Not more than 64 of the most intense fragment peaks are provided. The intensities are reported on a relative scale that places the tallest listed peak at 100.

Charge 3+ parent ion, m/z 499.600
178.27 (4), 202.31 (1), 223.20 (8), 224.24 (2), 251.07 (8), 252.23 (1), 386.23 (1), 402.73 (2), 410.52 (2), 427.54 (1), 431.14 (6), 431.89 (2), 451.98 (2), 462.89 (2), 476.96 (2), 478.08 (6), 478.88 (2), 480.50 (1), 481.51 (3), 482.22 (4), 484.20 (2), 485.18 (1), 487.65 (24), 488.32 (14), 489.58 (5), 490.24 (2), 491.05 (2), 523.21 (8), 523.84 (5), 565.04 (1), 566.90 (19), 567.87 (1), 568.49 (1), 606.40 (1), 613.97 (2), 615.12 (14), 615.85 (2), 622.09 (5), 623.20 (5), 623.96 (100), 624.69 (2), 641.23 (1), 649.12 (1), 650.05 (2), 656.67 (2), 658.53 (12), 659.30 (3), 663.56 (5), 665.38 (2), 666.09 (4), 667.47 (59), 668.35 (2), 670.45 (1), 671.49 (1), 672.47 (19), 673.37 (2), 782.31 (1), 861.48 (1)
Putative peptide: YSNSALGHVNSTIK(+6)
Posterior probability: 99%
Calculated mass: 1495.7726 Da
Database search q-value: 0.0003
Species: Mus musculus
Order taken from the database: Y1-S2, S4-A5, G7-K14
Fragment ions:
a2: 223.20
b2: 251.07
y8++: 431.14
y9++: 487.65
b5 or y10++: 523.21
y11++: 566.90
y12-H2O++: 615.12
y12++: 623.96
y13-H2O++: 658.53
y6 or y13++: 667.47

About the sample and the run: Taxonomy: Mus musculus. Sample conditions: strain: TtT/GF; material: cultured cells; silac mix: vehicle (light) and SB431542 TGFβ receptor I inhibitor (heavy); fraction: fraction 20. Enzyme used for proteolysis: trypsin. Acquisition was done on LTQ Orbitrap. Fragment masses are of low resolution, good to about 0.5 m/z.